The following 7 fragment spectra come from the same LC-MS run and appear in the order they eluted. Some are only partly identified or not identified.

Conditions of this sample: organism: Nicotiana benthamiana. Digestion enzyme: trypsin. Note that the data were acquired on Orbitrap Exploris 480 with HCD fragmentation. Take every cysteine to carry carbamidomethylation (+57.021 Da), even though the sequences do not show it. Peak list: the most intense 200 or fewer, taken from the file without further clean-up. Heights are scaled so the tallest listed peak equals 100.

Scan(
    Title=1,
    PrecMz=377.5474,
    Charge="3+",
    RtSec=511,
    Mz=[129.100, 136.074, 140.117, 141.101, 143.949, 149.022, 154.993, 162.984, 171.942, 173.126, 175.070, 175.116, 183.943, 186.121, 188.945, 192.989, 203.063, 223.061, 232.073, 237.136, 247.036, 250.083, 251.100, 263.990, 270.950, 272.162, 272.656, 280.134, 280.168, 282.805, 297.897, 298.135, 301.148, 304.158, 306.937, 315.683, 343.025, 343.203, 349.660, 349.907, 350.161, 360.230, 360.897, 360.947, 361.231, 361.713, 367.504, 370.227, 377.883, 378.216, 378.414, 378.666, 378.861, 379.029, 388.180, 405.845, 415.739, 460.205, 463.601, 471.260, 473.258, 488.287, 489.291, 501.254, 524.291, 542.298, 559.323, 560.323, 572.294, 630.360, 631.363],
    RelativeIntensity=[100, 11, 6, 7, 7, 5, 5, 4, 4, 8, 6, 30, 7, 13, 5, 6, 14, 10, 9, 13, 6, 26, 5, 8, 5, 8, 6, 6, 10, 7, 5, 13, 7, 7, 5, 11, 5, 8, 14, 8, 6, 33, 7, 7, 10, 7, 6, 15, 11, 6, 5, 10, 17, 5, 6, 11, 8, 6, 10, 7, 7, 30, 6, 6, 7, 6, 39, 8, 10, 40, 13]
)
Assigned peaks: 175.116: y1; 360.230: y3; 488.287: y4; 559.323: y5; 280.168: y5^2; 630.360: y6; 315.683: y6^2; 415.739: y8^2; 473.258: y9^2; 186.121: b2; 301.148: b3; 388.180: b4; 501.254: b5; 572.294: b6; 343.203: y3-NH3; 471.260: y4-NH3; 542.298: y5-NH3; 361.231: y3 M+1; 489.291: y4 M+1; 560.323: y5 M+1; 631.363: y6 M+1
Interpretation: GKDSLAAQGKR
Reliability: 99%

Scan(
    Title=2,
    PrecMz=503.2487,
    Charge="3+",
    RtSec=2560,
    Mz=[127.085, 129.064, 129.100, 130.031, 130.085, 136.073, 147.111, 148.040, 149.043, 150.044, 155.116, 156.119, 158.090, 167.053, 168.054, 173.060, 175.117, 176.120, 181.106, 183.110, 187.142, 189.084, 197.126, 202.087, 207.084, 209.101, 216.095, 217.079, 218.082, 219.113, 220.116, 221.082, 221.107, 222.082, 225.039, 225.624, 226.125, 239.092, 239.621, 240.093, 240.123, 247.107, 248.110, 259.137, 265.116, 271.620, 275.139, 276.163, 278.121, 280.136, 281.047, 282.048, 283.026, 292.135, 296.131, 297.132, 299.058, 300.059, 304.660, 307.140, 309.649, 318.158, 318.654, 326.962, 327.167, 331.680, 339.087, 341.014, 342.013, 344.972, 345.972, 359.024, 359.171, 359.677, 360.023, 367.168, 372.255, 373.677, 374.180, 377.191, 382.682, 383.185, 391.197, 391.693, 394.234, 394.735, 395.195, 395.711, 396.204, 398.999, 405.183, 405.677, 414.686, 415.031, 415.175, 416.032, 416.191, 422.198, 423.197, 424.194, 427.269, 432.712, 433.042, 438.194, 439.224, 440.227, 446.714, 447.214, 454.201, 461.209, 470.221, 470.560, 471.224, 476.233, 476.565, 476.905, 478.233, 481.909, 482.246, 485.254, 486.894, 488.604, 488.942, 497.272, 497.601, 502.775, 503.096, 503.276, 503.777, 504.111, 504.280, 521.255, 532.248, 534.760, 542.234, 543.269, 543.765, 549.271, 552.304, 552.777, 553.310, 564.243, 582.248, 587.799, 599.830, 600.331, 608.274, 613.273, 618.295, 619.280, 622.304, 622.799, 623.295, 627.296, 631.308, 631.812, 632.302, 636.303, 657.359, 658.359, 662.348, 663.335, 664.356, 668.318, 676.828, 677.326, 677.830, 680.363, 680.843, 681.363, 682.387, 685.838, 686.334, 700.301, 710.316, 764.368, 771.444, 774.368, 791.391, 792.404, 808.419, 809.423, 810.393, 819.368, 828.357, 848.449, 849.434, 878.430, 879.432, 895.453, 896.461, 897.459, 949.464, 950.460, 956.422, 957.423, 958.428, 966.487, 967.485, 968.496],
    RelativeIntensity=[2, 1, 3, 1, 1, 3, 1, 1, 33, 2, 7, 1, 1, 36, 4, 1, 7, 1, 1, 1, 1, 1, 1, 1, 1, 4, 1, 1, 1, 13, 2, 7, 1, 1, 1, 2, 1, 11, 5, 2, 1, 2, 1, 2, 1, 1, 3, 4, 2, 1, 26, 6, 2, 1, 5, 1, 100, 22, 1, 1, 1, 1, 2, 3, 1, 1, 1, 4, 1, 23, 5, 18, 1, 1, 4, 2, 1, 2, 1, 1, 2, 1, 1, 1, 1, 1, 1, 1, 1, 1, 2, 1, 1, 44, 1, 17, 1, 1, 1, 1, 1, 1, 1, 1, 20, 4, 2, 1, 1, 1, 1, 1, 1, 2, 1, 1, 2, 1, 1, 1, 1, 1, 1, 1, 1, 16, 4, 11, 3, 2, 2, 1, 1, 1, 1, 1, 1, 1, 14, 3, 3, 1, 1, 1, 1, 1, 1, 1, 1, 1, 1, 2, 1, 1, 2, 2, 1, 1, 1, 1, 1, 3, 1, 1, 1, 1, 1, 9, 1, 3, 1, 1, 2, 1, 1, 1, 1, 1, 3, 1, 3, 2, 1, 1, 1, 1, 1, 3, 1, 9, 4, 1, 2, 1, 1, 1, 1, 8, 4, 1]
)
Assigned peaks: 175.117: y1; 276.163: y2; 439.224: y3; 552.304: y4; 680.363: y5; 808.419: y6; 895.453: y7; 966.487: y8; 587.799: y10^2; 631.308: y11^2; 680.843: y12^2; 247.107: b2; 542.234: b5; 271.620: b5^2; 613.273: b6; 307.140: b6^2; 700.301: b7; 828.357: b8; 414.686: b8^2; 956.422: b9; 158.090: y1-NH3; 259.137: y2-NH3; 422.198: y3-NH3; 662.348: y5-H2O; 663.335: y5-NH3; 331.680: y5-H2O^2; 791.391: y6-NH3; 395.711: y6-H2O^2; 396.204: y6-NH3^2; 878.430: y7-NH3; 949.464: y8-NH3; 543.269: y9-H2O^2; 543.765: y9-NH3^2; 622.304: y11-H2O^2; 622.799: y11-NH3^2; 183.110: b2-CH4SO; 478.233: b5-CH4SO; 549.271: b6-CH4SO; 636.303: b7-CH4SO; 405.677: b8-H2O^2; 608.274: b11-NH3^2; 219.113: a2; 481.909: prec-CH4SO^3; 278.121: int. SAH-H2O; 280.136: int. AHA; 296.131: int. SAH; 367.168: int. SAHA; 395.195: int. VSAH; 136.073: imm Y; 176.120: y1 M+1; 220.116: a2 M+1; 248.110: b2 M+1; 297.132: int. SAH M+1; 440.227: y3 M+1; 482.246: prec-CH4SO^3 M+1; 553.310: y4 M+1; 623.295: y11-NH3^2 M+1; 631.812: y11^2 M+1; 681.363: y5 M+1; 809.423: y6 M+1; 879.432: y7-NH3 M+1; 896.461: y7 M+1; 897.459: y7 M+2; 950.460: y8-NH3 M+1; 957.423: b9 M+1; 958.428: b9 M+2; 967.485: y8 M+1; 968.496: y8 M+2
Interpretation: M[Oxidation]VSAHASQQIYTR
Reliability: 99%

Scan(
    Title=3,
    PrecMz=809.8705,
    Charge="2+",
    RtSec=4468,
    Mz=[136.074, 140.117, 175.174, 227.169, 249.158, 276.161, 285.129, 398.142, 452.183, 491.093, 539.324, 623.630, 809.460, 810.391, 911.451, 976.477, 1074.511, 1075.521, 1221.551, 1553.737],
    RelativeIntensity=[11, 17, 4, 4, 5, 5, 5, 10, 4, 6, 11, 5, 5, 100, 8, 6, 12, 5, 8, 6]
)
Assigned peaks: 539.324: y5; 911.451: y9; 1074.511: y10; 398.142: b3; 136.074: imm Y; 1075.521: y10 M+1
Interpretation: MEHFYEGADGPPLR
Reliability: 90%

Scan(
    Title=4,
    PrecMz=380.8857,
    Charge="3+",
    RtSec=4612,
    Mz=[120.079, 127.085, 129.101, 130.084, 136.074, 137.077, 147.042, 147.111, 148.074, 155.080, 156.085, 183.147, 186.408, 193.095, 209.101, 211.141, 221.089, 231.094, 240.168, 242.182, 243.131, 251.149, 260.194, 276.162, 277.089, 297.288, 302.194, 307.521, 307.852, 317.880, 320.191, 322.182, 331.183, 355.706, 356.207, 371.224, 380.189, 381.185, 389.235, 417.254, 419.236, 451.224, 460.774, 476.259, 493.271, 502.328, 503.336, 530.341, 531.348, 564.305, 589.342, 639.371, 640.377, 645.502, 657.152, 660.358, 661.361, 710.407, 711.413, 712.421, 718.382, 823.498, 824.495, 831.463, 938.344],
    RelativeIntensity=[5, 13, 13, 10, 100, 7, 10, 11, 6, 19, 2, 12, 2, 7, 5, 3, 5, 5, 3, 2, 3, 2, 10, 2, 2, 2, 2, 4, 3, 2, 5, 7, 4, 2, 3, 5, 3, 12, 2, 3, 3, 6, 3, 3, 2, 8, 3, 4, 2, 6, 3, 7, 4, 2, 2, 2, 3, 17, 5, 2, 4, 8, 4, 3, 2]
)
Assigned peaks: 147.111: y1; 260.194: y2; 389.235: y3; 502.328: y4; 639.371: y5; 320.191: y5^2; 710.407: y6; 355.706: y6^2; 823.498: y7; 460.774: y8^2; 307.521: y8^3; 221.089: b2; 129.101: y1-H2O; 130.084: y1-NH3; 242.182: y2-H2O; 371.224: y3-H2O; 193.095: a2; 127.085: int. GP-CO; 155.080: int. GP; 183.147: int. PI-CO; 209.101: int. AH; 211.141: int. PI; 243.131: int. IE; 251.149: int. HI; 322.182: int. IAH; 380.189: int. HIE; 419.236: int. PIAH; 451.224: int. AHIE; 493.271: int. HIEL; 661.361: int. PIAHIE; 136.074: imm Y; 137.077: imm Y M+1; 156.085: int. GP M+1; 307.852: y8^3 M+1; 503.336: y4 M+1; 640.377: y5 M+1; 711.413: y6 M+1; 712.421: y6 M+2; 824.495: y7 M+1
Interpretation: YGPIAHIELK
Reliability: 99%

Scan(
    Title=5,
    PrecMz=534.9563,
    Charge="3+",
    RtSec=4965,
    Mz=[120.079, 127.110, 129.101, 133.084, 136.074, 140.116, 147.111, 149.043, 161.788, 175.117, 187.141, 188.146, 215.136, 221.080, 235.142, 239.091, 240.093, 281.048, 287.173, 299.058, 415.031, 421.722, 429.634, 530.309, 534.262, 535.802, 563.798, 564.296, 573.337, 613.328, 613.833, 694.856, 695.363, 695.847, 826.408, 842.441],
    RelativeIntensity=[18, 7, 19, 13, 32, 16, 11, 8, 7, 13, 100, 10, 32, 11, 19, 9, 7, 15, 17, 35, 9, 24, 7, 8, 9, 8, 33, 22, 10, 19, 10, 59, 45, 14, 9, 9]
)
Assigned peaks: 175.117: y1; 573.337: y4; 287.173: y4^2; 842.441: y7; 421.722: y7^2; 563.798: y10^2; 613.328: y11^2; 694.856: y12^2; 215.136: b2; 187.141: a2; 136.074: imm Y; 188.146: a2 M+1; 564.296: y10^2 M+1; 613.833: y11^2 M+1; 695.363: y12^2 M+1
Interpretation: TIYVGNLPGDIRER
Reliability: 45%
Other contenders: TLYVGNLPGDIRER [45%]
Mass alone cannot separate the I and L versions.

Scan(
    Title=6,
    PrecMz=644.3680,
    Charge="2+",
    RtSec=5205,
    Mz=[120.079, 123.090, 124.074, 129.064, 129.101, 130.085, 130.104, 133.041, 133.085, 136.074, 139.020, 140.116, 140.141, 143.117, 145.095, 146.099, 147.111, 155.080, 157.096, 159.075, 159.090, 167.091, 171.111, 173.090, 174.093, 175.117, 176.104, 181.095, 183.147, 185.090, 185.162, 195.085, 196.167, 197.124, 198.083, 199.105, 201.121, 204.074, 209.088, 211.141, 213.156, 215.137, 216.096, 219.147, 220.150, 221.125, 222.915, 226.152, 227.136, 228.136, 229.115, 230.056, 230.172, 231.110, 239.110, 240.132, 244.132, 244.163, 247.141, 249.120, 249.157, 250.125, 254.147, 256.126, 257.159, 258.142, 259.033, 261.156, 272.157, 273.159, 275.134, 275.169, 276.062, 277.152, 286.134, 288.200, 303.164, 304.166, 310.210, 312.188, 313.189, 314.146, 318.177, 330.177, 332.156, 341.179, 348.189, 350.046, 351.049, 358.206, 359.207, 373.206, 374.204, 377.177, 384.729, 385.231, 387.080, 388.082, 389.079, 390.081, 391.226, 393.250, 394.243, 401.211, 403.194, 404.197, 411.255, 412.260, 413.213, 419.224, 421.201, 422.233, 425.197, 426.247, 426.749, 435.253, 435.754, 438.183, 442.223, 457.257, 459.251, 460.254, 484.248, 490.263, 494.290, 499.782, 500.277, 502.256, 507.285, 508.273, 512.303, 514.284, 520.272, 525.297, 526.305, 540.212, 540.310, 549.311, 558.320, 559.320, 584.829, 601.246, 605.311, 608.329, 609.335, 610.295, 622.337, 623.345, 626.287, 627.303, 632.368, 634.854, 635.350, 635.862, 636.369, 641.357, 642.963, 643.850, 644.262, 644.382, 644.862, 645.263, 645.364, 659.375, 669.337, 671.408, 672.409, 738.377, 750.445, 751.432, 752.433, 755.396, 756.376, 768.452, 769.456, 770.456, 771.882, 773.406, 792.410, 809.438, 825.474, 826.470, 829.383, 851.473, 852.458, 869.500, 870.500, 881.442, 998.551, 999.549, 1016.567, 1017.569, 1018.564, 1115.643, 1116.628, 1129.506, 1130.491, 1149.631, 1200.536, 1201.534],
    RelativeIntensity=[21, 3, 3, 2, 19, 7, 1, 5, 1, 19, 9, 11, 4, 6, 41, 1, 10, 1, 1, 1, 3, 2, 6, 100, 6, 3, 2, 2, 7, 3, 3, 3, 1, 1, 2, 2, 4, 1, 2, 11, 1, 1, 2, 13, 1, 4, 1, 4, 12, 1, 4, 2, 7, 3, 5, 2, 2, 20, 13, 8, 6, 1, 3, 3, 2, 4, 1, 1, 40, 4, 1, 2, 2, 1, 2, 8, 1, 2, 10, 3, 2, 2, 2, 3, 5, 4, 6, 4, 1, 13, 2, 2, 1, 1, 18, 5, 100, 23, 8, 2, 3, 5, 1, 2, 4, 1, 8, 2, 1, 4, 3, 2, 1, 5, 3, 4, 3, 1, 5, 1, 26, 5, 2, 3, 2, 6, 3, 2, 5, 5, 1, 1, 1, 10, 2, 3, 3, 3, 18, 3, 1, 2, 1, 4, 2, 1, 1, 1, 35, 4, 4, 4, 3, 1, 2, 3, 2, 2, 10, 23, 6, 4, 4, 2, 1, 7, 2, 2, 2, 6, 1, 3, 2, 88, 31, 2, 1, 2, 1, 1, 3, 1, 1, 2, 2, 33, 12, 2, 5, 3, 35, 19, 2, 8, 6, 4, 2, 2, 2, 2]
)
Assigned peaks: 147.111: y1; 244.163: y2; 358.206: y3; 459.251: y4; 558.320: y5; 768.452: y7; 384.729: y7^2; 869.500: y8; 435.253: y8^2; 1016.567: y9; 1115.643: y10; 173.090: b2; 272.157: b3; 419.224: b4; 520.272: b5; 129.101: y1-H2O; 130.085: y1-NH3; 226.152: y2-H2O; 227.136: y2-NH3; 341.179: y3-NH3; 442.223: y4-NH3; 540.310: y5-H2O; 750.445: y7-H2O; 751.432: y7-NH3; 426.247: y8-H2O^2; 998.551: y9-H2O; 499.782: y9-H2O^2; 500.277: y9-NH3^2; 549.311: y10-H2O^2; 584.829: y11-H2O^2; 155.080: b2-H2O; 254.147: b3-H2O; 401.211: b4-H2O; 502.256: b5-H2O; 145.095: a2; 391.226: a4; 143.117: int. AV-CO; 171.111: int. AV; 181.095: int. TP-H2O; 183.147: int. PL-CO; 185.162: int. LV-CO; 198.083: int. TN-H2O; 199.105: int. TP; 201.121: int. VT; 211.141: int. PL; 213.156: int. LV; 216.096: int. TN; 219.147: int. VF-CO; 221.125: int. FT-CO; 231.110: int. FT-H2O; 247.141: int. VF; 249.120: int. FT; 310.210: int. PLV; 312.188: int. TPL; 318.177: int. AVF; 330.177: int. VFT-H2O; 348.189: int. VFT; 411.255: int. TPLV; 525.297: int. PLVTN; 120.079: imm F; 130.104: y1-H2O M+1; 146.099: a2 M+1; 174.093: b2 M+1; 220.150: int. VF-CO M+1; 250.125: int. FT M+1; 273.159: b3 M+1; 359.207: y3 M+1; 385.231: y7^2 M+1; 412.260: int. TPLV M+1; 426.749: y8-H2O^2 M+1; 435.754: y8^2 M+1; 460.254: y4 M+1; 526.305: int. PLVTN M+1; 559.320: y5 M+1; 752.433: y7-NH3 M+1; 769.456: y7 M+1; 770.456: y7 M+2; 870.500: y8 M+1; 999.549: y9-H2O M+1; 1017.569: y9 M+1; 1018.564: y9 M+2
Interpretation: TAVFTPLVTNPK
Reliability: 99%

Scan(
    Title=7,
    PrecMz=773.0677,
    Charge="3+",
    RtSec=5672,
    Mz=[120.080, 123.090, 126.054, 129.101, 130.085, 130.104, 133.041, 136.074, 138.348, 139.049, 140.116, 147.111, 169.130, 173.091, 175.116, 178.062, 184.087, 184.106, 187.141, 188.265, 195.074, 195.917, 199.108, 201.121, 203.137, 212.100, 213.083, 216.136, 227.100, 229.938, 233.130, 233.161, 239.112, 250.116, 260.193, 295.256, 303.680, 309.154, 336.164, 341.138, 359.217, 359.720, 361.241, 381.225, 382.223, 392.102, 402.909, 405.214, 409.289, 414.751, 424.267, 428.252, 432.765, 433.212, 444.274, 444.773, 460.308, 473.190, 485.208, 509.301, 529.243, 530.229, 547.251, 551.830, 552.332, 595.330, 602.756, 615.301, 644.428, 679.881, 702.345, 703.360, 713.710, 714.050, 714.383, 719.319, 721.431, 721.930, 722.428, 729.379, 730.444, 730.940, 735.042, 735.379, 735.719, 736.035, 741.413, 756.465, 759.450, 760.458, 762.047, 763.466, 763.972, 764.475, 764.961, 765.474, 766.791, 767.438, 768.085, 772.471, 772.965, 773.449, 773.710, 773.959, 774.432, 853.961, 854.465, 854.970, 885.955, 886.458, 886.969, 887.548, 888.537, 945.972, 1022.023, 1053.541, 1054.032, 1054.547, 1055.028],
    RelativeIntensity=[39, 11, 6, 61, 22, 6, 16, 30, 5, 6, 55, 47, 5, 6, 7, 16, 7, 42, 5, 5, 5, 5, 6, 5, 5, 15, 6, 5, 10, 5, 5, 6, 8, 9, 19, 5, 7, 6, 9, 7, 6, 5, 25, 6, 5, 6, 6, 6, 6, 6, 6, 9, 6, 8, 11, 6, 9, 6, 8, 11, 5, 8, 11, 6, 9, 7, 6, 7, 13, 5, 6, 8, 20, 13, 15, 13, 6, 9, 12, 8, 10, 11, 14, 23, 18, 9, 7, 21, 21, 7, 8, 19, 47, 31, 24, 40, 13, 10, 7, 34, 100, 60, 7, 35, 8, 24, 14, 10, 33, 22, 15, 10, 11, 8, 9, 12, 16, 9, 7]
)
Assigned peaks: 147.111: y1; 260.193: y2; 361.241: y3; 460.308: y4; 644.428: y6; 759.450: y7; 887.548: y8; 444.274: y8^2; 885.955: y15^2; 1053.541: y18^2; 735.042: y19^3; 212.100: b2; 309.154: b3; 547.251: b5; 129.101: y1-H2O; 130.085: y1-NH3; 853.961: y15-CH4SO^2; 945.972: y16-NH3^2; 195.074: b2-NH3; 529.243: b5-H2O; 530.229: b5-NH3; 184.106: a2; 336.164: int. PTH; 433.212: int. PPTH; 485.208: int. HPSY; 120.080: imm F; 136.074: imm Y; 130.104: y1-H2O M+1; 444.773: y8^2 M+1; 735.379: y19^3 M+1; 735.719: y19^3 M+2; 760.458: y7 M+1; 854.465: y15-CH4SO^2 M+1; 854.970: y15-CH4SO^2 M+2; 886.458: y15^2 M+1
Interpretation: NPPTHPSYFEM[Oxidation]IKDAIVTLK
Reliability: 99%